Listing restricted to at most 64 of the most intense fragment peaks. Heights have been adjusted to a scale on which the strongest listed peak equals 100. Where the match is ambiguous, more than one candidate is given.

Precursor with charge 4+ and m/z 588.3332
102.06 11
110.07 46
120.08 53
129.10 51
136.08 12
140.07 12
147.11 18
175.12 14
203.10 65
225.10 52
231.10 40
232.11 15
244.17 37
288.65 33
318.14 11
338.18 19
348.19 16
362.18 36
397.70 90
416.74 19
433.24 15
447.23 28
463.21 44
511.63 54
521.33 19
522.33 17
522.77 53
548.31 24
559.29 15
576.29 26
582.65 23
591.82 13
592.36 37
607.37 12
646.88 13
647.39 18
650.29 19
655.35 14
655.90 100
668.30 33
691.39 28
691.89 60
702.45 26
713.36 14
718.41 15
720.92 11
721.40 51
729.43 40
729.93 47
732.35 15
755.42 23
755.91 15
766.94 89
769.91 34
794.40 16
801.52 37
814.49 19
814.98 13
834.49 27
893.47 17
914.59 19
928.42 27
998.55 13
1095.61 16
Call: HTSHLFAVFPGNQISKLKTPK, very high
Monoisotopic mass: 2349.2957 Da | Matched intensity: 44% | Backbone bonds with an ion: 11 of 20 | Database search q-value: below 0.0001 | From protein: Glycosyl hydrolase (Amuc_1120, B2UR61) | Location: 613-633 | Taxon: Akkermansia muciniphila | Stretches of unproven order: H1-H4, G11-Q13, S15-T19
Assigned peaks: 147.11 [y1] | 244.17 [y2] | 801.52 [y7] | 914.59 [y8] | 607.37 [y11++] | 655.90 [y12++] | 729.43 [y13++] | 814.49 [y15++] | 463.21 [b4] | 232.11 [b4++] | 576.29 [b5] | 288.65 [b5++] | 362.18 [b6++] | 794.40 [b7] | 397.70 [b7++] | 893.47 [b8] | 447.23 [b8++] | 129.10 [y1-H2O] | 646.88 [y12-H2O++] | 647.39 [y12-NH3++] | 720.92 [y13-NH3++] | 110.07 [Imm-H] | 120.08 [Imm-F] | 729.93 [y13++ isotope]
Likely interfering peptide: SHLENSPYLEAFKAR (3+), giving 175.12 [y1] | 225.10 [b2] | 338.18 [b3] | 592.36 [y5] | 668.30 [b6] | 721.40 [y6] | 834.49 [y7] | 928.42 [b8]

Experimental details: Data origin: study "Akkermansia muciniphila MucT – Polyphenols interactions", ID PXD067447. The sample is from Akkermansia muciniphila ATCC BAA-835. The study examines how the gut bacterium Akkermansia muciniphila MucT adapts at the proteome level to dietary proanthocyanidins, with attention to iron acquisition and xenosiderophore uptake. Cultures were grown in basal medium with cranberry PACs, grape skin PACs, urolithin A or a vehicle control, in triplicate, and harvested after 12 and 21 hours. The sample: strain: MucT (ATCC BAA-835); material: cells; medium: basal medium; treatment: vehicle control; time: 12 h. Cleavage enzyme: trypsin. MS/MS on Orbitrap Exploris 480, fragmentation by HCD.